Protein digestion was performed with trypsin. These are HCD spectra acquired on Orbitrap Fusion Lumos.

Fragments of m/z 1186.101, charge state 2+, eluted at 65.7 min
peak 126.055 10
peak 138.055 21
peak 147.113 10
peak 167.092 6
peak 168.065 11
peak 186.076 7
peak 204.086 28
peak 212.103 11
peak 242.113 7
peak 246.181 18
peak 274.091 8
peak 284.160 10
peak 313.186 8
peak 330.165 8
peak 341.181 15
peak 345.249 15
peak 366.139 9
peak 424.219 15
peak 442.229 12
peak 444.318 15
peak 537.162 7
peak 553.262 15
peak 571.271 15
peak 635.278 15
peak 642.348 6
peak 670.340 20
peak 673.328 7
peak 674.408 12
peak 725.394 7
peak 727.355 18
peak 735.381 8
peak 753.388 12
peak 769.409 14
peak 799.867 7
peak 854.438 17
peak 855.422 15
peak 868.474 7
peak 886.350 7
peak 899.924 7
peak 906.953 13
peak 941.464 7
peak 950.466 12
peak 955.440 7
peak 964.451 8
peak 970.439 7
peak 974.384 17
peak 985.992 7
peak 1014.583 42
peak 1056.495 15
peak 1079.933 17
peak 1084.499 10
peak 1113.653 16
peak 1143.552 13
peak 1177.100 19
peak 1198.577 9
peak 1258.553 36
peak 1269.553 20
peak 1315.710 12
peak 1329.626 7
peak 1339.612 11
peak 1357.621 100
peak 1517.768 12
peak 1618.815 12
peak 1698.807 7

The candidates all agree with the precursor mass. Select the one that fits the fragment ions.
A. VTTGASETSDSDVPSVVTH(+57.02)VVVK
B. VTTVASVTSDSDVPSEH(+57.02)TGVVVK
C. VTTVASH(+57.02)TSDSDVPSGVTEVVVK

(C)

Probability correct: 90%
Fragment ions:
y1+ 147.113
int PSG 242.113
y2+ 246.181
b3-H2O+ 284.160
int VTE 330.165
int VPSG 341.181
y3+ 345.249
int PSGVT 442.229
y4+ 444.318
int PSGVTE 571.271
y6+ 674.408
a7+ 725.394
b7-H2O+ 735.381
b7+ 753.388
b16++ 799.867
b8+ 854.438
b18++ 899.924
y17++ 906.953
b9+ 941.464
y18++ 950.466
b19-H2O++ 955.440
b19++ 964.451
y19++ 985.992
y10+ 1014.583
b10+ 1056.495
y11+ 1113.653
parent-H2O++ 1177.100
b12+ 1258.553
y13+ 1315.710
a13+ 1329.626
b13-H2O+ 1339.612
b13+ 1357.621
y15+ 1517.768
y16+ 1618.815